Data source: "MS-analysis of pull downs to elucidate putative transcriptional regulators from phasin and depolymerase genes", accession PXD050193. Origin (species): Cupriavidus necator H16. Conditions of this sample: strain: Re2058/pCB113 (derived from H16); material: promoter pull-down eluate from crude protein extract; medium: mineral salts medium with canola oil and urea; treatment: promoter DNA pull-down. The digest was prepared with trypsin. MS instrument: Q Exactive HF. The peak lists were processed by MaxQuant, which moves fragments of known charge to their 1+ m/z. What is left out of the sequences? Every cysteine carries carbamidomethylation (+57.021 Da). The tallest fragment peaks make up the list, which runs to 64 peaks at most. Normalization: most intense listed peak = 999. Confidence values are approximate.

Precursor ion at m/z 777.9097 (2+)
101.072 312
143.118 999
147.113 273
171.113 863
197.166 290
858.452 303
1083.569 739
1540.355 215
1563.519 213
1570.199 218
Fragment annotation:
147.113  y1 +K
858.452  y7
1083.569  y9 +PQ
171.113  b2 +GL
143.118  a2
101.072  imm(Q)
Possible identities:
1. GLSDVPQNQLDQIK (confidence 0.90)
PTMs: none | Calculated mass: 1553.8049 Da | Taxon: Cupriavidus necator | Precursor neutral mass: 1553.805 Da | Residues whose order the peaks leave open: G1-L2, S3-V5, P6-Q7, N8-I13